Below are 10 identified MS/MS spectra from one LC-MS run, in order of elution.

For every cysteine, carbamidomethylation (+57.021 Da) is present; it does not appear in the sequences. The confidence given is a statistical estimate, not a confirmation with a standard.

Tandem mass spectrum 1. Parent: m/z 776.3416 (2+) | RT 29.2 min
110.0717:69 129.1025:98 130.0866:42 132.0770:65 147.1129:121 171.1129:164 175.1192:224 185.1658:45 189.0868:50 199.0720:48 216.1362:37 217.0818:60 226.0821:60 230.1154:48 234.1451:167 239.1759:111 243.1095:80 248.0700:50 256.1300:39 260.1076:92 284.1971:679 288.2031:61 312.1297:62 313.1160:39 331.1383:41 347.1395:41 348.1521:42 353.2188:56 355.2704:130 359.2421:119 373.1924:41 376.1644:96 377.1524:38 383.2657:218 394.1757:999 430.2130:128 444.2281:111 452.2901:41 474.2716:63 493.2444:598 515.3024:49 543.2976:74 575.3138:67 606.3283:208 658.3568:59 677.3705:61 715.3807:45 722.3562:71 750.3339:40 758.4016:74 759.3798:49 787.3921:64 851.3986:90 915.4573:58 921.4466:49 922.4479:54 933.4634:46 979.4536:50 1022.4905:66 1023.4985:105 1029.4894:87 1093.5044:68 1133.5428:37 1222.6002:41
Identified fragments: 175.1192 y1, 288.2031 y2, 359.2421 y3, 474.2716 y4, 575.3138 y5, 722.3562 y6, 851.3986 y7, 979.4536 y8, 1093.5044 y9, 217.0818 b2, 658.3568 y6-CH4SO, 787.3921 y7-CH4SO, 915.4573 y8-CH4SO, 199.0720 b2-H2O, 313.1160 b3-H2O, 189.0868 a2
Leading candidate: DTNQNQEM(+15.99)TDAIR
Est. probability: 0.90
Other candidates: none
Mods: oxidation on M8
Calculated monoisotopic mass: 1550.6631 Da
Precursor neutral mass: 1550.669 Da

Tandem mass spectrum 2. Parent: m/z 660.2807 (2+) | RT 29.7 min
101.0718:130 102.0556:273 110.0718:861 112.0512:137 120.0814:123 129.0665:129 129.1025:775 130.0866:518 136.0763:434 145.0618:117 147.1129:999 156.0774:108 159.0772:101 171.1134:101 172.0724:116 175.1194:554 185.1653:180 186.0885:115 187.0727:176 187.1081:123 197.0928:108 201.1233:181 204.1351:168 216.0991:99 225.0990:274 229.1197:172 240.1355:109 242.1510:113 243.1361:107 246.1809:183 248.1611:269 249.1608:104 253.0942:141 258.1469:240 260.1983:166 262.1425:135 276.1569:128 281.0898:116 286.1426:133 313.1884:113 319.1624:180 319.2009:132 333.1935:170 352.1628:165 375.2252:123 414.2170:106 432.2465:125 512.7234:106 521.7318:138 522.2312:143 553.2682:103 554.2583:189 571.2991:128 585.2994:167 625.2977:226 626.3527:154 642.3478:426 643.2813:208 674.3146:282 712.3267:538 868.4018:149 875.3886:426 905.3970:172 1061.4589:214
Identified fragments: 175.1194 y1, 554.2583 y4, 625.2977 y5, 712.3267 y6, 875.3886 y7, 1061.4589 y9, 172.0724 b3, 522.2312 y9-H2O^2+, 102.0556 imm E, 136.0763 imm Y
Leading candidate: GGGSGEYSASYER
Est. probability: 0.99
Other candidates: none
Mods: none
Calculated monoisotopic mass: 1318.5426 Da
Precursor neutral mass: 1318.547 Da

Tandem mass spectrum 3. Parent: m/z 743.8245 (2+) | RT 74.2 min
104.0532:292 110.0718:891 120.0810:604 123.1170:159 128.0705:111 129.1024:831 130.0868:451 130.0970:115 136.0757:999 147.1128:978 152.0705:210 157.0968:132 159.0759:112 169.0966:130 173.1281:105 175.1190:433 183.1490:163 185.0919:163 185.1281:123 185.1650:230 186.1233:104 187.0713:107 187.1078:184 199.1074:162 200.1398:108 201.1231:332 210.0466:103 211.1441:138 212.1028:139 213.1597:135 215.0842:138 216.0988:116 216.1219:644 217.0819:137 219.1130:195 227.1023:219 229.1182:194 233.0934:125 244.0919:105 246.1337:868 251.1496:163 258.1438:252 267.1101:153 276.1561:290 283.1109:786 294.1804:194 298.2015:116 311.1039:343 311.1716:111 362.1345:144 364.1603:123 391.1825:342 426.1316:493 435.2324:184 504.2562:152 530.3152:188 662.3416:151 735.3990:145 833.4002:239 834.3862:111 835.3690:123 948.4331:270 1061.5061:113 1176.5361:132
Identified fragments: 147.1128 y1, 276.1561 y2, 391.1825 y3, 662.3416 y6, 833.4002 y8, 948.4331 y9, 1061.5061 y10, 1176.5361 y11, 311.1039 b2, 426.1316 b3, 129.1024 y1-H2O, 130.0868 y1-NH3, 258.1438 y2-H2O, 362.1345 b3-CH4SO, 283.1109 a2, 104.0532 imm M, 136.0757 imm Y
Leading candidate: M(+15.99)YDIDGNGTIDEK
Est. probability: 0.99
Other candidates: none
Mods: oxidation on M1
Calculated monoisotopic mass: 1485.6293 Da
Precursor neutral mass: 1485.634 Da

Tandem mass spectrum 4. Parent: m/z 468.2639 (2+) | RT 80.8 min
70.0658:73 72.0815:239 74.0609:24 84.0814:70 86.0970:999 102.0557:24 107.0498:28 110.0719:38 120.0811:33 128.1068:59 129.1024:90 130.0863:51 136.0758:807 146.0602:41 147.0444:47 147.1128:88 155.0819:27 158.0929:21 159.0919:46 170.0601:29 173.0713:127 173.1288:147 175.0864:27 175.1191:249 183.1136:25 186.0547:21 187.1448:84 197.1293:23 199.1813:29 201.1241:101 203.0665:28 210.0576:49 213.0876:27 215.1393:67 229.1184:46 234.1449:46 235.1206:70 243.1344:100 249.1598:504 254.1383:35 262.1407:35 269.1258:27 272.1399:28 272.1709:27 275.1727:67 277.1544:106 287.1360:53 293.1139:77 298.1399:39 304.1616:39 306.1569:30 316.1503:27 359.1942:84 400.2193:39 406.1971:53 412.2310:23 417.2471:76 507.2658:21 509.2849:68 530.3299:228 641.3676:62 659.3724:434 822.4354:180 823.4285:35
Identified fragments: 175.1191 y1, 304.1616 y2, 417.2471 y3, 530.3299 y4, 659.3724 y5, 822.4354 y6, 277.1544 b2, 406.1971 b3, 158.0929 y1-NH3, 287.1360 y2-NH3, 400.2193 y3-NH3, 641.3676 y5-H2O, 249.1598 a2, 215.1393 internal-EL-CO, 243.1344 internal-EL, 293.1139 internal-YE, 86.0970 imm L/I, 102.0557 imm E, 136.0758 imm Y
Leading candidate: LYELIER
Est. probability: 0.98
Other candidates: none
Mods: none
Calculated monoisotopic mass: 934.5124 Da
Precursor neutral mass: 934.513 Da

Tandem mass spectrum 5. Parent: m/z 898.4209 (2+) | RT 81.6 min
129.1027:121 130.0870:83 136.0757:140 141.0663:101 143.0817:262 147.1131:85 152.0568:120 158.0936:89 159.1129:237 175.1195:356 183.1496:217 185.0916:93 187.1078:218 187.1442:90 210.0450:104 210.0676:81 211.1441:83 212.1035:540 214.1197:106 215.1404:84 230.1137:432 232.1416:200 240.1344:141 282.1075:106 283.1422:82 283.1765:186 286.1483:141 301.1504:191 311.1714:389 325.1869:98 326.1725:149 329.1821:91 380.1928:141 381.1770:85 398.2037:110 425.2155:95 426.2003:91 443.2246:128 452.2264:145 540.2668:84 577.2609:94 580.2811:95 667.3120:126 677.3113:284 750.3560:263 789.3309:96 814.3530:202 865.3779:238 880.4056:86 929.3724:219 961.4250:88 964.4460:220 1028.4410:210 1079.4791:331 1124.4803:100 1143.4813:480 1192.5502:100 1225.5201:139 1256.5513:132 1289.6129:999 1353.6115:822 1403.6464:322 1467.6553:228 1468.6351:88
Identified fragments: 175.1195 y1, 232.1416 y2, 452.2264 y4, 580.2811 y5, 667.3120 y6, 814.3530 y7, 929.3724 y8, 1028.4410 y9, 1143.4813 y10, 1256.5513 y11, 1353.6115 y12, 677.3113 y12^2+, 1467.6553 y13, 143.0817 b2, 230.1137 b3, 329.1821 b4, 443.2246 b5, 158.0936 y1-NH3, 750.3560 y7-CH4SO, 865.3779 y8-CH4SO, 964.4460 y9-CH4SO, 1079.4791 y10-CH4SO, 1289.6129 y12-CH4SO, 212.1035 b3-H2O, 311.1714 b4-H2O, 425.2155 b5-H2O, 426.2003 b5-NH3, 159.1129 internal-SV-CO, 183.1496 internal-PI-CO, 187.1078 internal-SV, 211.1441 internal-PI, 214.1197 internal-VN, 283.1422 internal-SVN-H2O, 301.1504 internal-SVN, 325.1869 internal-NPI, 326.1725 internal-PID, 398.2037 internal-SVNP, 540.2668 internal-PIDVD, 136.0757 imm Y
Leading candidate: AASVNPIDVDM(+15.99)SQGYGR
Est. probability: 0.99
Other candidates: none
Mods: oxidation on M11
Calculated monoisotopic mass: 1794.8207 Da
Precursor neutral mass: 1794.827 Da

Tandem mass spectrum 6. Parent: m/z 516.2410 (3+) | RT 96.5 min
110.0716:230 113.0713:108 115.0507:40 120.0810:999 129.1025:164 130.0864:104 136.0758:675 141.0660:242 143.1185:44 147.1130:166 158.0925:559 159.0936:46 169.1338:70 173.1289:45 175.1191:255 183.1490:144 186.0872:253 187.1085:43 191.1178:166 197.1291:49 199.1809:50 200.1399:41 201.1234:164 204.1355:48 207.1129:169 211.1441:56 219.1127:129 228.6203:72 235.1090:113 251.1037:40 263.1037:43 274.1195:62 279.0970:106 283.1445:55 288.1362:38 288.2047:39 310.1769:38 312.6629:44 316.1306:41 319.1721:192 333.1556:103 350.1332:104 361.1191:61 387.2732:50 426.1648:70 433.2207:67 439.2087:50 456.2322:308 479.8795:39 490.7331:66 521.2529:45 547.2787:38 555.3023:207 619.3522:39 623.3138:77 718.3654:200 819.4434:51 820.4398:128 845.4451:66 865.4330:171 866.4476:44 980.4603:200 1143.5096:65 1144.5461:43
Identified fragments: 175.1191 y1, 319.1721 y3, 456.2322 y4, 228.6203 y4^2+, 555.3023 y5, 718.3654 y6, 865.4330 y7, 433.2207 y7^2+, 980.4603 y8, 490.7331 y8^2+, 186.0872 b2, 333.1556 b3, 439.2087 y4-NH3, 316.1306 b3-NH3, 158.0925 a2, 191.1178 internal-AF-CO, 207.1129 internal-AY-CO, 219.1127 internal-AF, 235.1090 internal-AY, 251.1037 internal-YD-CO, 263.1037 internal-DF, 279.0970 internal-YD, 350.1332 internal-AYD, 426.1648 internal-YDF, 110.0716 imm H, 120.0810 imm F, 136.0758 imm Y, 159.0936 a2 13C
Leading candidate: NAFAYDFYVHGSR
Est. probability: 0.99
Other candidates: none
Mods: none
Calculated monoisotopic mass: 1545.7001 Da
Precursor neutral mass: 1545.701 Da

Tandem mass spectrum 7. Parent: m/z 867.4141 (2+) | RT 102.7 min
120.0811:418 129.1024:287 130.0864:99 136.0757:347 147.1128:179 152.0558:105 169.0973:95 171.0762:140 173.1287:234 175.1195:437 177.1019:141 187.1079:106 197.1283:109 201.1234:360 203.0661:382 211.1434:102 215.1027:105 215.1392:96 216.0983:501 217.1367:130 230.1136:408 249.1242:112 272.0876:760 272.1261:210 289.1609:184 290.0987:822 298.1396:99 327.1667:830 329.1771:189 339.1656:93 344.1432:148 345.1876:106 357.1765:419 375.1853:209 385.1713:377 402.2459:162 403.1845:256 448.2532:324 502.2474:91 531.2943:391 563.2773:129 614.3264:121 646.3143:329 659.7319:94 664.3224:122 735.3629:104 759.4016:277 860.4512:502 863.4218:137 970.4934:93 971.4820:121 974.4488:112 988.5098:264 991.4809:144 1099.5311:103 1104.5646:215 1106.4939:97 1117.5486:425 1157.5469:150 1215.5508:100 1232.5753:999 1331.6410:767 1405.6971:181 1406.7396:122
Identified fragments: 175.1195 y1, 289.1609 y2, 402.2459 y3, 531.2943 y4, 646.3143 y5, 759.4016 y6, 860.4512 y7, 988.5098 y8, 1117.5486 y9, 1232.5753 y10, 1331.6410 y11, 203.0661 b2, 290.0987 b3, 403.1845 b4, 502.2474 b5, 970.4934 y8-H2O, 971.4820 y8-NH3, 1099.5311 y9-H2O, 1215.5508 y10-NH3, 272.0876 b3-H2O, 385.1713 b4-H2O, 375.1853 a4, 173.1287 internal-SI-CO, 187.1079 internal-VD-CO, 197.1283 internal-TL-H2O, 201.1234 internal-SI, 215.1027 internal-VD, 215.1392 internal-TL, 230.1136 internal-QT, 339.1656 internal-EIN-H2O, 344.1432 internal-VDE, 357.1765 internal-EIN
Leading candidate: SDSIVDEQTLDEINR
Est. probability: 0.99
Other candidates: none
Mods: none
Calculated monoisotopic mass: 1732.8115 Da
Precursor neutral mass: 1732.814 Da

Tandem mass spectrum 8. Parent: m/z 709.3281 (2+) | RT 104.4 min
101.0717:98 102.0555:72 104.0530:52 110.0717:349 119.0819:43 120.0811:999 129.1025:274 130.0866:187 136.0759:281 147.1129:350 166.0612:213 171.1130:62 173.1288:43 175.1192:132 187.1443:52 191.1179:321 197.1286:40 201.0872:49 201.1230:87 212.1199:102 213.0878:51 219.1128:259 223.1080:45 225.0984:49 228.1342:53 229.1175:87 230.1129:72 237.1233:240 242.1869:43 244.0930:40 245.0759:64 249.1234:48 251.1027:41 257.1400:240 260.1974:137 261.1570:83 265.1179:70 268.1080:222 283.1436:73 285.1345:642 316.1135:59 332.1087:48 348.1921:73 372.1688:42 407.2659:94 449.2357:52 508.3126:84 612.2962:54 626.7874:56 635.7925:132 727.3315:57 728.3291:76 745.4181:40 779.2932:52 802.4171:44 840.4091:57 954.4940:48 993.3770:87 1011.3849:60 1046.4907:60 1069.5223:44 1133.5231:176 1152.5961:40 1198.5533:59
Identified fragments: 147.1129 y1, 260.1974 y2, 407.2659 y3, 508.3126 y4, 802.4171 y6, 1046.4907 y8, 1133.5231 y9, 635.7925 y10^2+, 285.1345 b2, 372.1688 b3, 779.2932 b6, 1011.3849 b8, 129.1025 y1-H2O, 130.0866 y1-NH3, 242.1869 y2-H2O, 626.7874 y10-H2O^2+, 993.3770 b8-H2O, 257.1400 a2, 225.0984 internal-HS, 245.0759 internal-DE, 249.1234 internal-TF, 332.1087 internal-SDE, 102.0555 imm E, 104.0530 imm M, 110.0717 imm H, 120.0811 imm F, 136.0759 imm Y
Leading candidate: FHSDEYMTFLK
Est. probability: 0.99
Other candidates: none
Mods: none
Calculated monoisotopic mass: 1416.6384 Da
Precursor neutral mass: 1416.642 Da

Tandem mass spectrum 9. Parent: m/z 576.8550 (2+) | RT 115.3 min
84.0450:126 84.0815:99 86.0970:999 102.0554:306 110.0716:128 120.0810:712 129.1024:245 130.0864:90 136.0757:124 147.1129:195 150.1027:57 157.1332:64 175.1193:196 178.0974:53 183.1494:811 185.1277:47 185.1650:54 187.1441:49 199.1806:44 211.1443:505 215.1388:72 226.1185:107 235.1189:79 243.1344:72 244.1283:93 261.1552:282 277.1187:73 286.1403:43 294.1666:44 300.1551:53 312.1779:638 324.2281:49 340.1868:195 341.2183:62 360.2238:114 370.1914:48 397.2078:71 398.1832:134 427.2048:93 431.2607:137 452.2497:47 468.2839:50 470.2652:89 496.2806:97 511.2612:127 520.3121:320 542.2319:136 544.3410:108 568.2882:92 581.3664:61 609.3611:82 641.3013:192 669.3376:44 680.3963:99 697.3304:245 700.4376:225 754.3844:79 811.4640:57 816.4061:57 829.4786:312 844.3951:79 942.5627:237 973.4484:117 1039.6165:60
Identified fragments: 147.1129 y1, 261.1552 y2, 360.2238 y3, 431.2607 y4, 544.3410 y5, 700.4376 y7, 829.4786 y8, 942.5627 y9, 1039.6165 y10, 520.3121 y10^2+, 211.1443 b2, 324.2281 b3, 609.3611 b6, 129.1024 y1-H2O, 130.0864 y1-NH3, 244.1283 y2-NH3, 811.4640 y8-H2O, 183.1494 a2, 581.3664 a6, 157.1332 internal-LA-CO, 185.1277 internal-LA, 215.1388 internal-LE-CO, 243.1344 internal-LE, 286.1403 internal-EGV, 300.1551 internal-LEG, 340.1868 internal-PLE, 341.2183 internal-GVLA, 397.2078 internal-PLEG, 496.2806 internal-PLEGV, 84.0450 imm E-H2O, 84.0815 imm K-NH3, 86.0970 imm L/I, 102.0554 imm E
Leading candidate: IPLEGVLAVNK
Est. probability: 0.99
Other candidates: none
Mods: none
Calculated monoisotopic mass: 1151.6914 Da
Precursor neutral mass: 1151.695 Da

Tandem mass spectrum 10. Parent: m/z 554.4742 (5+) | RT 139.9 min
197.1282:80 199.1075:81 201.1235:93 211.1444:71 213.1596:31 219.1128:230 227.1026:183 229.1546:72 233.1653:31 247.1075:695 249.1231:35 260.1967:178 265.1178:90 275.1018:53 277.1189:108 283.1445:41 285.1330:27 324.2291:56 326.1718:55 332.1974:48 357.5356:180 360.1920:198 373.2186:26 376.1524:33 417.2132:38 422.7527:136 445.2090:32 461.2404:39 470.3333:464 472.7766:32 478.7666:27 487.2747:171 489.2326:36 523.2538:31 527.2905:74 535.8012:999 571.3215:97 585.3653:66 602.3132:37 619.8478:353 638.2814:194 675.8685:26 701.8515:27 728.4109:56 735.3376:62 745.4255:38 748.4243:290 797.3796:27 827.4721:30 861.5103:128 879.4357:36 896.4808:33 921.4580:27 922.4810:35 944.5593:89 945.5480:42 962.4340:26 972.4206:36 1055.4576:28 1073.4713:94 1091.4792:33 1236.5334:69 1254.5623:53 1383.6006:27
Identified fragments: 745.4255 y6, 373.2186 y6^2+, 422.7527 y7^2+, 487.2747 y8^2+, 535.8012 y9^2+, 357.5356 y9^3+, 571.3215 y10^2+, 619.8478 y11^2+, 1091.4792 b9, 728.4109 y6-NH3, 827.4721 y7-NH3, 478.7666 y8-NH3^2+, 527.2905 y9-NH3^2+, 275.1018 b2-H2O, 445.2090 b4-H2O, 972.4206 b8-H2O, 1073.4713 b9-H2O, 1236.5334 b10-H2O, 1383.6006 b11-H2O, 265.1178 a2, 326.1718 internal-PEV
Leading candidate: EYGLQFHDTYFEPAPEVTEALRR
Est. probability: 0.90
Other candidates: none
Mods: none
Calculated monoisotopic mass: 2767.3242 Da
Precursor neutral mass: 2767.335 Da

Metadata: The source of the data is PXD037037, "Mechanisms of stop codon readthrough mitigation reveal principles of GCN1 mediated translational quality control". Organisms in this study: Caenorhabditis elegans and Homo sapiens. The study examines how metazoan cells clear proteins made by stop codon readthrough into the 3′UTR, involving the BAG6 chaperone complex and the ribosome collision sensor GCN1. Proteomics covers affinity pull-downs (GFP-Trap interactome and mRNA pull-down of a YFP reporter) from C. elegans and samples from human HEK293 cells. Protease: trypsin. How were the spectra acquired? On Q Exactive HF, using HCD.